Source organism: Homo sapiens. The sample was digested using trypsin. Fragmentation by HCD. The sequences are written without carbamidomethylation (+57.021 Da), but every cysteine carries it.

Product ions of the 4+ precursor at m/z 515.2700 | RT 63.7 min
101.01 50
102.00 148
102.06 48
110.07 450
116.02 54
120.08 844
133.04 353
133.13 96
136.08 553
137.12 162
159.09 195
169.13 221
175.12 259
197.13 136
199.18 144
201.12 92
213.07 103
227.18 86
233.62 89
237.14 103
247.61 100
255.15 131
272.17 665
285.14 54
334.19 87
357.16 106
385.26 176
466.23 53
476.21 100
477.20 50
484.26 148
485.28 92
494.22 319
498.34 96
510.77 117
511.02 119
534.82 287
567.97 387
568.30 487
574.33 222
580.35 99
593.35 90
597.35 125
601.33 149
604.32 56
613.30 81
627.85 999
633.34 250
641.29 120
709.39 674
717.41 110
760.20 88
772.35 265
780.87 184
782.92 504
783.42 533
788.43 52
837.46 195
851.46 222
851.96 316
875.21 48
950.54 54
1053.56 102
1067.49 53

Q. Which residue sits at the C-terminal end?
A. Arginine (R)

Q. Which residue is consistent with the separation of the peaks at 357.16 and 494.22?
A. Observed difference: 137.06. Matching residue: histidine (H). Residue mass: 137.06.

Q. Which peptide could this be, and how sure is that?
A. CPVHFYWVRGEEIIPR
Reliability: high

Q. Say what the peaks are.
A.
Imm-E: 102.06
Imm-H: 110.07
Imm-F: 120.08
a1: 133.04
Imm-Y: 136.08
Imm-W: 159.09
internal PV-CO: 169.13
y1: 175.12
internal PV: 197.13
internal II-CO: 199.18
internal II: 227.18
internal VH: 237.14
b4^2: 247.61
y2-NH3: 255.15
y2: 272.17
internal HF: 285.14
internal PVH: 334.19
b3: 357.16
y3: 385.26
a4: 466.23
b4-H2O: 476.21
y8^2: 485.28
b4: 494.22
y4: 498.34
precursor-H2O^4: 510.77
precursor-H2O^4 M+1: 511.02
y9^2: 534.82
y13^3: 567.97
y13^3 M+1: 568.30
y10^2: 627.85
y15^3: 633.34
b5: 641.29
y11^2: 709.39
b12-NH3^2: 772.35
b12^2: 780.87
y12^2: 782.92
y12^2 M+1: 783.42
y13^2: 851.46
y13^2 M+1: 851.96

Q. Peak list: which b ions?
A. b3, b4, b5 and b12.

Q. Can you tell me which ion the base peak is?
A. At m/z 627.85: y10^2, corresponding to the last 10 residues (WVRGEEIIPR), charge 2+.

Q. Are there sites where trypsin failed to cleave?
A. Yes, 1; the enzyme did not cut after R9.